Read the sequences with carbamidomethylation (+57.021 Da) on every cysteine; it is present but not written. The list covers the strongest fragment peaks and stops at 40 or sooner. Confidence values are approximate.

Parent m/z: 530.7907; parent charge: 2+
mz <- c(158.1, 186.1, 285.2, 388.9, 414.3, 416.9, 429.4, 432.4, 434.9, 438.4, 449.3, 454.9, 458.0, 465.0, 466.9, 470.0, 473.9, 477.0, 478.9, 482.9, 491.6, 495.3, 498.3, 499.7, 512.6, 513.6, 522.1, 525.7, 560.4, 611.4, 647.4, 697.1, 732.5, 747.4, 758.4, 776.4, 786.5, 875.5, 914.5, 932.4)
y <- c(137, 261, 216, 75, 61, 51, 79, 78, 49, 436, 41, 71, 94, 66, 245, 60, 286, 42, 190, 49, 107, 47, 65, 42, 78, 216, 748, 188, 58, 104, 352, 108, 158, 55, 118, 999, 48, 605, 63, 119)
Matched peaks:
* 158.1 = a2
* 186.1 = b2
* 285.2 = b3
* 388.9 = y6²⁺
* 432.4 = y3
* 438.4 = y7²⁺
* 458.0 = b8²⁺
* 473.9 = y8²⁺
* 522.1 = precursor-H2O²⁺
* 560.4 = y4
* 611.4 = b6-H2O
* 647.4 = y5
* 758.4 = y6-H2O
* 776.4 = y6
* 875.5 = y7
* 914.5 = b8
Call: NAVESKREK
Est. probability: 0.99
Modified residues: none
Calculated monoisotopic mass: 1059.5673 Da
Mass error: -0.4 ppm
Intensity explained: 67%
Cleavages seen: 7 of 8
Protein's organism: Pogona vitticeps

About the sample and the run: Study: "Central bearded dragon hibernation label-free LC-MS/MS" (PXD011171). Organism(s): Pogona vitticeps. Proteins were subjected to digestion with trypsin. Measured on Orbitrap Fusion Lumos. Fragment m/z values are accurate only to about 0.5.